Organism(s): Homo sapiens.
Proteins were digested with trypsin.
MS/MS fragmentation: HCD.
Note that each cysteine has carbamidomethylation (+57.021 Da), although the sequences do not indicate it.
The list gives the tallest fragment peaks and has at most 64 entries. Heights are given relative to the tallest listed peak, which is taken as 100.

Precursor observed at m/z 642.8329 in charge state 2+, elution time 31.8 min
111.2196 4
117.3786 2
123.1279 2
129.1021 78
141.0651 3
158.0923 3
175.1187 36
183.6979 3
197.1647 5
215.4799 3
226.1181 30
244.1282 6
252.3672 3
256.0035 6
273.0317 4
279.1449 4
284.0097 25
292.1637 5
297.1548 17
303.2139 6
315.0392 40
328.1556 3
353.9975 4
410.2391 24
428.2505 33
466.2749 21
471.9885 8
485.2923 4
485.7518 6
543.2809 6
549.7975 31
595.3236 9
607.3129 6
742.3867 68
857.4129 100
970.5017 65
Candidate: ADKLDFEYKR [confident, 99%]
Mods: none
Calculated mass: 1283.6510 Da
Intensity explained: 65%
Bonds covered: 9 of 9
From protein: Protein Hook homolog 3 (HOOK3, Q86VS8)
Measured neutral mass: 1283.651 Da
Order not fixed by the main ion series: none
Fragment assignments: {"175.1187": "y1", "303.2139": "y2", "466.2749": "y3", "595.3236": "y4", "742.3867": "y5", "857.4129": "y6", "970.5017": "y7", "485.7518": "y7²⁺", "549.7975": "y8²⁺", "607.3129": "y9²⁺", "428.2505": "b4", "543.2809": "b5", "158.0923": "y1-NH3", "297.1548": "b3-H2O", "410.2391": "b4-H2O", "244.1282": "int DK", "292.1637": "int YK"}